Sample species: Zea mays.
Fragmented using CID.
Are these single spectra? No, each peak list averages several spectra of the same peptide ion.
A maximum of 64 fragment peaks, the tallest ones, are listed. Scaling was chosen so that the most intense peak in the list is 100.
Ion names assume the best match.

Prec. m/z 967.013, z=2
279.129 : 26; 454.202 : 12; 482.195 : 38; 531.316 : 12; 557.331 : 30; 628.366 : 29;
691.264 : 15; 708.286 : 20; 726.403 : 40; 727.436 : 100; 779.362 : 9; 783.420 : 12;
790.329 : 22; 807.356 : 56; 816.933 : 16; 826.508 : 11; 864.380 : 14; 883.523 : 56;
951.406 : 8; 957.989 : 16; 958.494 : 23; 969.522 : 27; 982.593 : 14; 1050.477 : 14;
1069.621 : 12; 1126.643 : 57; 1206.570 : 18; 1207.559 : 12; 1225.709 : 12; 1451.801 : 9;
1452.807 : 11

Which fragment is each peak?
m/z 454.20: a4+
m/z 482.20: b4+
m/z 531.32: y5+
m/z 691.26: b6-NH3+
m/z 708.29: b6+
m/z 726.40: y15++
m/z 727.44: y7+
m/z 779.36: a7+
m/z 783.42: y16++
m/z 790.33: b7-NH3+
m/z 807.36: b7+
m/z 826.51: y8+
m/z 864.38: b8+
m/z 883.52: y9+
m/z 951.41: b9+
m/z 957.99: precursor-H2O++
m/z 958.49: precursor-NH3++
m/z 982.59: y10+
m/z 1050.48: b10+
m/z 1069.62: y11+
m/z 1126.64: y12+
m/z 1206.57: b12+
m/z 1207.56: b12+ isotope
m/z 1225.71: y13+
m/z 1451.80: y15+
m/z 1452.81: y15+ isotope

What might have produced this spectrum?
YGFNPEVGSVGVPVAATIR (confident, 99%)

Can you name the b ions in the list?
b4, b6, b7, b8, b9, b10 and b12.

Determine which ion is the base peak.
The peak at m/z 727.436 comes from y7+, that is, the last 7 residues (PVAATIR), charge 1+.

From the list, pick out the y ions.
y5, y7, y8, y9, y10, y11, y12, y13, y15 and y16.

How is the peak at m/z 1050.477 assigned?
The peak at m/z 1050.477 is assigned to b10+, which represents the first 10 residues (YGFNPEVGSV), charge 1+.